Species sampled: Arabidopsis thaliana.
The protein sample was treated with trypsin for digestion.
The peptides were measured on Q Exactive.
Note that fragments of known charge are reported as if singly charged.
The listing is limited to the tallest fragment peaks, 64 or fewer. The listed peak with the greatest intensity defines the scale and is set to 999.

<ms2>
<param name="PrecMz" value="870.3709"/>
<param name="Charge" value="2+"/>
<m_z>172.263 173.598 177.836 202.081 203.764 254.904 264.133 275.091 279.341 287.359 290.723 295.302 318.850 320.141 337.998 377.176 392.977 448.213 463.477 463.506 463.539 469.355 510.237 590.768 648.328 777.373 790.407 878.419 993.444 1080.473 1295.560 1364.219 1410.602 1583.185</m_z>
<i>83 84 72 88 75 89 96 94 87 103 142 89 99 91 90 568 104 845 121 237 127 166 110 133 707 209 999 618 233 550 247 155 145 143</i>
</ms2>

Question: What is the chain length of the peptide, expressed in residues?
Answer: 17 residues long.

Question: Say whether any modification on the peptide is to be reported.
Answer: None.

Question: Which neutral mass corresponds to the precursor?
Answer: The neutral mass is 1738.727 Da, from (m/z − 1.00728) × 2.

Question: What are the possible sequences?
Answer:
1. GANSDTNSDTESIASDR 99%

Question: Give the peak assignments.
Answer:
m/z 377.176: y3
m/z 448.213: y4
m/z 648.328: y6
m/z 777.373: y7
m/z 878.419: y8
m/z 993.444: y9
m/z 1080.473: y10
m/z 1295.560: y12
m/z 1410.602: y13
m/z 202.081: int NS

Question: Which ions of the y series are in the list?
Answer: y3, y4, y6, y7, y8, y9, y10, y12 and y13.